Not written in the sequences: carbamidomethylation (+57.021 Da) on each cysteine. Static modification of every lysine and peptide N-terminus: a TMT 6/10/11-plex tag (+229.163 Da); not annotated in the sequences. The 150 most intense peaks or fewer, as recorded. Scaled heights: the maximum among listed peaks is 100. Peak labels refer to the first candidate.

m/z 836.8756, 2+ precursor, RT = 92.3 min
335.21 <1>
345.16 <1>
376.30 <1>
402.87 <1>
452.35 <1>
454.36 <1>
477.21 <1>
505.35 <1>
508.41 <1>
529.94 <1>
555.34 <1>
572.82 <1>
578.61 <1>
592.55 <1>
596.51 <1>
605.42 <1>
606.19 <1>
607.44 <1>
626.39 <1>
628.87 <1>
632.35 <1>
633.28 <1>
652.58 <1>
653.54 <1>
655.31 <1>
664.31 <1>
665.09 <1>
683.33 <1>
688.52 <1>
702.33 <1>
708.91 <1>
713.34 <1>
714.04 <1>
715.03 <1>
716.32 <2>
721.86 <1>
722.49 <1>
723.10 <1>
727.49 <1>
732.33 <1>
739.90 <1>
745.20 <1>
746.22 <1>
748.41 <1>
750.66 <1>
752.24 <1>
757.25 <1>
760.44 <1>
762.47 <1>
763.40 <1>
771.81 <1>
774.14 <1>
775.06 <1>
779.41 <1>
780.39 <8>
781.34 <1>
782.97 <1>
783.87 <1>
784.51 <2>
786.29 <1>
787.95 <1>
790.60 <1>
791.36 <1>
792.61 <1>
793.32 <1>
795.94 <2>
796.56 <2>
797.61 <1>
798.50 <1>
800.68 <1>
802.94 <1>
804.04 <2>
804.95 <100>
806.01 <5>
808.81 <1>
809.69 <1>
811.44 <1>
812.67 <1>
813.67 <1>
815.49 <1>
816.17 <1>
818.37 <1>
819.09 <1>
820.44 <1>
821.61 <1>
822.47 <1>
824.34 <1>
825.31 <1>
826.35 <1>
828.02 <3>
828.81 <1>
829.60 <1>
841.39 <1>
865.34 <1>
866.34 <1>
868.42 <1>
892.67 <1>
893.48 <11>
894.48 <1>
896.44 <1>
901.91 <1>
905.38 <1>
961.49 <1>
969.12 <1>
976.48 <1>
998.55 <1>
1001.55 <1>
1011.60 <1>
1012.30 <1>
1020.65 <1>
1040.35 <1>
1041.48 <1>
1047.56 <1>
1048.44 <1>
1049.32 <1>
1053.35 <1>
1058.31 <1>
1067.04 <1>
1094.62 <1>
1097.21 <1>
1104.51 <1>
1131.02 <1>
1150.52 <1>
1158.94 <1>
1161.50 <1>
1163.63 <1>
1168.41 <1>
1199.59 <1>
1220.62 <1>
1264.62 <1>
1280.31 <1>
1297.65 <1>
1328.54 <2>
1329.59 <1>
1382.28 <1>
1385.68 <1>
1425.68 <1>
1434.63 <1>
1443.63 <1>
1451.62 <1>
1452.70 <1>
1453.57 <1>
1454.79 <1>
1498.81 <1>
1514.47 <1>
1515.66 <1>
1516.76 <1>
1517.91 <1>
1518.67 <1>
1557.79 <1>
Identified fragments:
780.39  b4 or y7
828.02  precursor-H2O^2
893.48  b5 or y8
Candidates:
#1 DCQFLPGGSM(+15.99)CR - 90%
PTMs: oxidation on M10; Calculated monoisotopic mass: 1671.7370 Da; Matched intensity: 12%; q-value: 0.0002; Species: Mus musculus; Residues whose order the peaks leave open: D1-R12

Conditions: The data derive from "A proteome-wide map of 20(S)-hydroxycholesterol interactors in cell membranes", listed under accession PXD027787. Species sampled: Mus musculus. Experimental condition: strain: NIH3T3; material: cell lysate; extract: biotinylated 20(S)-hydroxycholesterol probe pulldown; method: TMT6plex labelling, real-time search. Enzyme: trypsin. MS2 fragmentation method: CID. MS2 resolution: low (0.5 m/z tolerance).